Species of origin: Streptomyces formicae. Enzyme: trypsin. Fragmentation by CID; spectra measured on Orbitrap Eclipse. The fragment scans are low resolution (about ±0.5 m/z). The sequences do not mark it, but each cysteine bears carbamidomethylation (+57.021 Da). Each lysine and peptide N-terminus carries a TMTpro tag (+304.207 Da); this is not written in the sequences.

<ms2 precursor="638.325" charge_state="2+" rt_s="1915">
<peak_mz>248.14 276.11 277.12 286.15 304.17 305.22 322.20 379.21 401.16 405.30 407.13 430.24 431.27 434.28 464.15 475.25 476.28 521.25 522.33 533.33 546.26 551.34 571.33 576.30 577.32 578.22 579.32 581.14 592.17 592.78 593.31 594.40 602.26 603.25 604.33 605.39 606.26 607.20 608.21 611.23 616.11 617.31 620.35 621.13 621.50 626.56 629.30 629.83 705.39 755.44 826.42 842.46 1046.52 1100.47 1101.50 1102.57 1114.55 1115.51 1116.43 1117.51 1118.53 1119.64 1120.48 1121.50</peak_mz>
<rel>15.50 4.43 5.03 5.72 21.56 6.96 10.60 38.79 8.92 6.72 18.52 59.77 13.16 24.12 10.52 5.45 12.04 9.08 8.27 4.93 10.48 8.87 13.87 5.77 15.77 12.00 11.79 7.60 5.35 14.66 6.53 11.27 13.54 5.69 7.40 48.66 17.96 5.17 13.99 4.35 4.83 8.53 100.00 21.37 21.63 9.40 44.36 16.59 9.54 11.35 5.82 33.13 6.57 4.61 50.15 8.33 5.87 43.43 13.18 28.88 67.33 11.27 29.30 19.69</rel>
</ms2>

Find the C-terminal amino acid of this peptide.
Arginine, i.e. R.

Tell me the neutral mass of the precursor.
Take the m/z, subtract 1.00728, multiply what remains by 2, and you get 1274.635 Da.

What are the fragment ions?
y_4 = 521.25; y_6 = 705.39; y_7 = 842.46; b_1 = 434.28; b_2 = 571.33; b_4 = 755.44; b_5 = 826.42; b_7 = 1101.50; y_5-17 = 617.31; p-18(2+) = 629.30; b_7 iso1 = 1102.57

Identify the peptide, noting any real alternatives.
EHALACDR
Posterior probability: 98%

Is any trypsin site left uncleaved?
Zero.

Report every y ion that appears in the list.
y4, y6 and y7.

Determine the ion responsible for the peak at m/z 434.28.
m/z 434.28 is b_1: the first residue (E), charge 1+.